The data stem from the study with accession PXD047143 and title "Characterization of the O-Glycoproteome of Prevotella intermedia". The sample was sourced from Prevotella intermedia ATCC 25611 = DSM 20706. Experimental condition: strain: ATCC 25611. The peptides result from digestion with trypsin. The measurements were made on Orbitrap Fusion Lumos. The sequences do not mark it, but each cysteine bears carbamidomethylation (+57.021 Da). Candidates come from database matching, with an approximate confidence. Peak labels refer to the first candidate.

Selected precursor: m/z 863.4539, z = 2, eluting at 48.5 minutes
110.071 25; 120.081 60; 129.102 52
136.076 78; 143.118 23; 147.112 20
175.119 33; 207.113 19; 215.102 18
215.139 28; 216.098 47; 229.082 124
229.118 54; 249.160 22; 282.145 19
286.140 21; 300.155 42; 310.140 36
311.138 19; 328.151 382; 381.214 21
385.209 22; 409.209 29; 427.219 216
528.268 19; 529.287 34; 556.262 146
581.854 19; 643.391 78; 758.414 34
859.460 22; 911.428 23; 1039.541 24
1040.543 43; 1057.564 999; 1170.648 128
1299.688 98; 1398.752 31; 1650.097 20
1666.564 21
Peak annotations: 175.12 -> y1 | 215.10 -> int(DV) | 229.08 -> b2 | 229.12 -> int(VE) | 300.16 -> a3 | 310.14 -> b3-H2O | 328.15 -> b3 | 409.21 -> b4-H2O | 427.22 -> b4 | 528.27 -> a5 | 529.29 -> y10++ | 556.26 -> b5 | 643.39 -> y6 | 758.41 -> y7 | 859.46 -> y8 | 1040.54 -> y10-NH3 | 1057.56 -> y10 | 1170.65 -> y11 | 1299.69 -> y12 | 1398.75 -> y13
Top hit: (ac)-ADVVEIPTTDVQLGAR - 90%
PTMs: acetylation on the N-terminus
Chemical formula: C74H124N20O27
Error: -0.7 ppm
Explained intensity: 82%
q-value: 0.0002
Precursor neutral mass: 1724.893 Da